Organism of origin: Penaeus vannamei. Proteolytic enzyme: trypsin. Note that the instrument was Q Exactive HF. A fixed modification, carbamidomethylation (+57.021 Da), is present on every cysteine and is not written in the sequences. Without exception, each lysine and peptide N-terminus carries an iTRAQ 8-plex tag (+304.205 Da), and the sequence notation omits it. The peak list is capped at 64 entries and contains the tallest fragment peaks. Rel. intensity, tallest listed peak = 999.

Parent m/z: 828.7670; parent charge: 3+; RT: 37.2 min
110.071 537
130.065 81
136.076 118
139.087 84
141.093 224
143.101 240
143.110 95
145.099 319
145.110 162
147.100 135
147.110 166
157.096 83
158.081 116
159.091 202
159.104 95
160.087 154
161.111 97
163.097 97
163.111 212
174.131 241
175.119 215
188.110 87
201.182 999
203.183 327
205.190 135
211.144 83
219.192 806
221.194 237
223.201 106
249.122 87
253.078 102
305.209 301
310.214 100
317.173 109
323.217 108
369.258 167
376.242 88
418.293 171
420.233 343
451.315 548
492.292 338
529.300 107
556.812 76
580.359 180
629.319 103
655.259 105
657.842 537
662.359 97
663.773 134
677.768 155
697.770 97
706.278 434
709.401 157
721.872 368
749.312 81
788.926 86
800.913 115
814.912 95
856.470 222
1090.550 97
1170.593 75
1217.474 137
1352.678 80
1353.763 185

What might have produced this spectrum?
{"KMDESDQWFEEK": 0.99}

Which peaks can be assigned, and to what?
y_1	451.315
b_6²⁺	657.842
b_7²⁺	721.872
b_3²⁺	492.292
whole tag	305.209
y_4	856.470
W immonium	159.091
y_2	580.359
b_1²⁺	369.258
y_3	709.401
b_8²⁺	814.912
b_4²⁺	556.812

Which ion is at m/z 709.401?
m/z 709.401 is identified as y_3, representing the last 3 residues (EEK), charge 1+.